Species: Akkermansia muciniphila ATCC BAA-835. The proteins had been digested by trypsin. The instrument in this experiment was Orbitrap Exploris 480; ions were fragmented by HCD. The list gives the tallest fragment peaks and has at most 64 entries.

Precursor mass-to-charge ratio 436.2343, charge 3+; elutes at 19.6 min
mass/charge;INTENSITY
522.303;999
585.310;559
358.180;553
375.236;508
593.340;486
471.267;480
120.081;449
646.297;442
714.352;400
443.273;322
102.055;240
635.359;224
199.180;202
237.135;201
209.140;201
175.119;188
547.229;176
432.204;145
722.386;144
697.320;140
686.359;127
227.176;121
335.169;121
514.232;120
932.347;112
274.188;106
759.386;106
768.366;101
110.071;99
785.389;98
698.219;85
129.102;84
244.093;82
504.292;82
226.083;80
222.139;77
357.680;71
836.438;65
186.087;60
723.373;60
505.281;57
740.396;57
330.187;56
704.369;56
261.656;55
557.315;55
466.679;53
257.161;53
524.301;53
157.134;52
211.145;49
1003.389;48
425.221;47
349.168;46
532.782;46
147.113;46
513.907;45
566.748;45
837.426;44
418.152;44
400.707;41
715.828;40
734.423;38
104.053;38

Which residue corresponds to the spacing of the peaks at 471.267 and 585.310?
With a residue mass of 114.043, asparagine (N) matches the gap of 114.043.

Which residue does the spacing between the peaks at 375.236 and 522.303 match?
Peak-to-peak difference 147.067; matches phenylalanine (F), residue mass 147.068.

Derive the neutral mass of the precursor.
1305.681 Da; that is (m/z − 1.00728) times 3.

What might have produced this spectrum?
{"RGSGINEAFTVR": "99%"}

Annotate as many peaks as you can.
102.055 [immonium E]; 120.081 [immonium F]; 175.119 [y1]; 226.083 [int. NE-H2O]; 244.093 [int. NE]; 257.161 [y2-NH3]; 261.656 [y4^2]; 274.188 [y2]; 330.187 [a4]; 349.168 [b7-NH3^2]; 357.680 [b7^2]; 358.180 [b4]; 375.236 [y3]; 443.273 [a5]; 471.267 [b5]; 504.292 [y4-H2O]; 505.281 [y4-NH3]; 522.303 [y4]; 557.315 [a6]; 585.310 [b6]; 593.340 [y5]; 686.359 [a7]; 697.320 [b7-NH3]; 704.369 [y6-H2O]; 714.352 [b7]; 722.386 [y6]; 768.366 [b8-NH3]; 785.389 [b8]
Another precursor seems to contribute: ILVDCPGR, 2+, precursor 436.74. Ions: 227.176 [b2]; 432.204 [y4]; 547.229 [y5]; 646.297 [y6]; 759.386 [y7]